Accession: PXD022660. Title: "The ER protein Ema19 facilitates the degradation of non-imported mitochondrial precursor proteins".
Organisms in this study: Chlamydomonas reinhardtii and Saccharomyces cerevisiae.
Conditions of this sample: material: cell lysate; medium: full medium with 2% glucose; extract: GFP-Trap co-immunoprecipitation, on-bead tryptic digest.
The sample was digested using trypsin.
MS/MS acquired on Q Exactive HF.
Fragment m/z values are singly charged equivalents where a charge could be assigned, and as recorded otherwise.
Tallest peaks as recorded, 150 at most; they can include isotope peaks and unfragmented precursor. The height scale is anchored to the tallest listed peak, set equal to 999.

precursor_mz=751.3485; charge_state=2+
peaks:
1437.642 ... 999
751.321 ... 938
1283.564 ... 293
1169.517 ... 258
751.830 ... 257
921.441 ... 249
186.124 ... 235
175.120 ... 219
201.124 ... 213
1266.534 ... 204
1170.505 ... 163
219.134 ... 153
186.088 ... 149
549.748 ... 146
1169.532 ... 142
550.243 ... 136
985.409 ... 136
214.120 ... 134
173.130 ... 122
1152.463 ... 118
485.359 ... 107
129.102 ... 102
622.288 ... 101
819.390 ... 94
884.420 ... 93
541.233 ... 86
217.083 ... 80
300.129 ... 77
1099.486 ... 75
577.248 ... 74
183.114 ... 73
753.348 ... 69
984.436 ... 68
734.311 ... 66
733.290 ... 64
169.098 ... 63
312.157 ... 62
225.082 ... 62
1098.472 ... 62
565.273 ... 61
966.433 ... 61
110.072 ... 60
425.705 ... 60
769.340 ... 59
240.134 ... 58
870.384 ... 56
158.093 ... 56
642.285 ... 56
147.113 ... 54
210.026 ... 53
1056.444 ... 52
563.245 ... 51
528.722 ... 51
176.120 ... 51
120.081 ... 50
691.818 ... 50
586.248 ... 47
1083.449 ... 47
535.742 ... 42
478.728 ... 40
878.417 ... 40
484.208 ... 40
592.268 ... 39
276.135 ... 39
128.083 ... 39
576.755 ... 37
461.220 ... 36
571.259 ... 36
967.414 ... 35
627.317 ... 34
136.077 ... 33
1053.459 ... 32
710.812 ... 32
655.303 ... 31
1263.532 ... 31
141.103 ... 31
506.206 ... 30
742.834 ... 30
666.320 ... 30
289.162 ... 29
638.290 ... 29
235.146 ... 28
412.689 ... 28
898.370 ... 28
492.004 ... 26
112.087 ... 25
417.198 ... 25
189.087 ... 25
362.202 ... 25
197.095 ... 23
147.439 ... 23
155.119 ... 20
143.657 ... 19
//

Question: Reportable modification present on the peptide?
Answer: No, none.

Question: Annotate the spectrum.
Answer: 219.134 -> y2 +VT; 201.124 -> b2 +IS; 417.198 -> b4 +ES; 655.303 -> b6 +TH; 769.340 -> b7 +N; 870.384 -> b8 +T; 984.436 -> b9 +N; 1098.472 -> b10 +N; 549.748 -> b10++; 1169.517 -> b11 +A; 1283.564 -> b12 +N; 642.285 -> b12++; 691.818 -> b13++ +V; 183.114 -> b2-H2O; 312.157 -> b3-H2O; 966.433 -> b9-H2O; 967.414 -> b9-NH3; 484.208 -> b9-NH3++; 541.233 -> b10-NH3++; 576.755 -> b11-NH3++; 1266.534 -> b12-NH3; 173.130 -> a2; 742.834 -> parent-NH3++; 300.129 -> int. NNA; 110.072 -> immonium H

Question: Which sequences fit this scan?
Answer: ISESTHNTNNANVT (confidence 98%)